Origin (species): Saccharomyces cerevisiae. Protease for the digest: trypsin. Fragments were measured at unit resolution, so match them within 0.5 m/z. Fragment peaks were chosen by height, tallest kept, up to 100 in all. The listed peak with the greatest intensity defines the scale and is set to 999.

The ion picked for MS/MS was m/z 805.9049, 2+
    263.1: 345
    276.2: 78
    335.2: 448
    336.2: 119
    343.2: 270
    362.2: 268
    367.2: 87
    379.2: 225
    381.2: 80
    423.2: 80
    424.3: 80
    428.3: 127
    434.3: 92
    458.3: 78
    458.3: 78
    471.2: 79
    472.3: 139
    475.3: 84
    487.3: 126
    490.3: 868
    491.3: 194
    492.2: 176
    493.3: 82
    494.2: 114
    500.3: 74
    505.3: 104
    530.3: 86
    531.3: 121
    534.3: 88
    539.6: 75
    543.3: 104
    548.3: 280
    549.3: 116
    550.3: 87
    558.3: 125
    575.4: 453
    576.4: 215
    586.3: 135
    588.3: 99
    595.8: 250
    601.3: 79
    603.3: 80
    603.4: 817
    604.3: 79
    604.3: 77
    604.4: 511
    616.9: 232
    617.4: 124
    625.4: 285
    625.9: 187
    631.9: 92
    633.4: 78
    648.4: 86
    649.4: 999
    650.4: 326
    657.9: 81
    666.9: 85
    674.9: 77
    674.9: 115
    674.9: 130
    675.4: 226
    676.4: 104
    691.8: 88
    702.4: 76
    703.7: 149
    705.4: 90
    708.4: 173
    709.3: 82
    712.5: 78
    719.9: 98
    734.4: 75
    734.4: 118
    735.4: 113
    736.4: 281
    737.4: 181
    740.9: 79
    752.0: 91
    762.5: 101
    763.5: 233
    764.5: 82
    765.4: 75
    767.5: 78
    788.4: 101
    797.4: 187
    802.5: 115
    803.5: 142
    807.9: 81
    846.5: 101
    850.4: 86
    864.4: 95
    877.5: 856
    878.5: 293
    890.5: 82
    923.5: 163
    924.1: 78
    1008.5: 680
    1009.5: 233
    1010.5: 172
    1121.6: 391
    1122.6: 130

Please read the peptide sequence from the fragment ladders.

A precursor at m/z 805.9049 with charge 2+ means a neutral mass of 1609.795 Da.

y series | from C-terminus | start H2O + H+ (19.018):
y? 335.2: +316.2 = possibly C(+57.02) + R (order not shown)
y? 434.3: +99.1 = V
y? 548.3: +114.0 = N
y? 649.4: +101.1 = T
y? 762.5: +113.1 = L/I
y? 877.5: +115.0 = D
y? 1008.5: +131.0 = M
y? 1121.6: +113.1 = L/I
The gap from the last y ion to the whole peptide (MH+) is 489.2, which corresponds to a gap, left open

Starting from a proton (1.007), the b series reads from the N-terminus:
b2 263.1: +262.1 = possibly D + F, or D + M(+15.99), or M + M, or V + Y (order not shown)
b3 362.2: +99.1 = V
b4 490.3: +128.1 = K/Q
b5 603.4: +113.1 = L/I
b6 734.4: +131.0 = M

Putting the steps together: [gap 262.1]V(K/Q)LMDLTNV[gap 316.2]. This is not a full sequence. Mass does not tell L from I, so L stands for either.

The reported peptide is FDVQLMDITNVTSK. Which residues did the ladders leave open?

- FD: calculated 262.095, observed 262.1
- TSK: calculated 316.175, observed 316.2
The whole peptide comes to 1609.802 Da, against 1609.795 measured.

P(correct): 99%
Assignments:
  263.1 b(2)
  335.2 y(3)
  362.2 b(3)
  434.3 y(4)
  472.3 b(4)-H2O
  490.3 b(4)
  491.3 b(4) isotope
  530.3 y(5)-H2O
  531.3 y(5)-NH3
  548.3 y(5)
  549.3 y(5) isotope
  575.4 a(5)
  586.3 b(5)-NH3
  603.4 b(5)
  604.3 b(5) isotope
  625.4 y(11)++
  649.4 y(6)
  650.4 y(6) isotope
  674.9 y(12)++
  734.4 b(6)
  762.5 y(7)
  877.5 y(8)
  878.5 y(8) isotope
  1008.5 y(9)
  1009.5 y(9) isotope
  1121.6 y(10)
  1122.6 y(10) isotope